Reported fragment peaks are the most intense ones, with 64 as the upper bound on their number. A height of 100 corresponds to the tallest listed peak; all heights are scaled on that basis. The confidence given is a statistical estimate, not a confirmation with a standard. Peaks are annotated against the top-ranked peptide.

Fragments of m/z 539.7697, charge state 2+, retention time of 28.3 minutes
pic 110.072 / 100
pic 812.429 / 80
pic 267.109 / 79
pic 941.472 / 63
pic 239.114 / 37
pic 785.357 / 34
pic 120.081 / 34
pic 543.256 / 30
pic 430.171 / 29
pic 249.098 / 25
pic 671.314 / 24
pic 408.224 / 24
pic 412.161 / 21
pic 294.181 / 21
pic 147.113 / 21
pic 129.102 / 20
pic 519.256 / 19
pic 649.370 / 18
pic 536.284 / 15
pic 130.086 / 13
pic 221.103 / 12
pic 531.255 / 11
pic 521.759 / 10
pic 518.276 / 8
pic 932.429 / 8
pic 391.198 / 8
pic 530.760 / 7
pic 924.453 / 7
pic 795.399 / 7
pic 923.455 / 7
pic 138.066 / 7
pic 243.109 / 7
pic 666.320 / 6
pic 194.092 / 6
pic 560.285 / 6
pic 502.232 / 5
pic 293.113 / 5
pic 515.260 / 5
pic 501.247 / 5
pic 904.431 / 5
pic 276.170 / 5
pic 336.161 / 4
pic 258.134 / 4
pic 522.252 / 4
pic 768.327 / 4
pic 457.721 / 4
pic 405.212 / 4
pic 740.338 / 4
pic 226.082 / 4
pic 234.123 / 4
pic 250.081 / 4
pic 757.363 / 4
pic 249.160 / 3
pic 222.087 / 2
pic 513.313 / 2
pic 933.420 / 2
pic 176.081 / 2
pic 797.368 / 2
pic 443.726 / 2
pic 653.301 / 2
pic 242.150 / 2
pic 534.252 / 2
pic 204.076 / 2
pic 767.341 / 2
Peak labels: 110.072 imm H; 120.081 imm F; 129.102 y1-H2O; 130.086 y1-NH3; 147.113 y1; 239.114 a2; 242.150 int. IQ; 243.109 int. QN; 249.098 b2-H2O; 267.109 b2; 276.170 y2-H2O; 293.113 int. EY; 294.181 y2; 336.161 b5++; 391.198 y3-NH3; 405.212 int. YIQ; 408.224 y3; 412.161 b3-H2O; 430.171 b3; 515.260 a4; 519.256 y4-NH3; 530.760 p-H2O++; 531.255 p-NH3++; 534.252 int. EYIQ; 536.284 y4; 543.256 b4; 649.370 y5; 653.301 b5-H2O; 671.314 b5; 757.363 a6; 767.341 b6-H2O; 768.327 b6-NH3; 785.357 b6; 795.399 y6-NH3; 812.429 y6; 904.431 a7; 923.455 y7-H2O; 924.453 y7-NH3; 932.429 b7; 941.472 y7
Proposed sequence: HEYIQNFK [99%]
PTMs: none; Monoisotopic mass: 1077.5243 Da; Precursor error: +0.5 ppm; Bonds covered: 7 of 7; Organism: Homo sapiens

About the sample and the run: The sample is from Homo sapiens. The fragmentation method was HCD.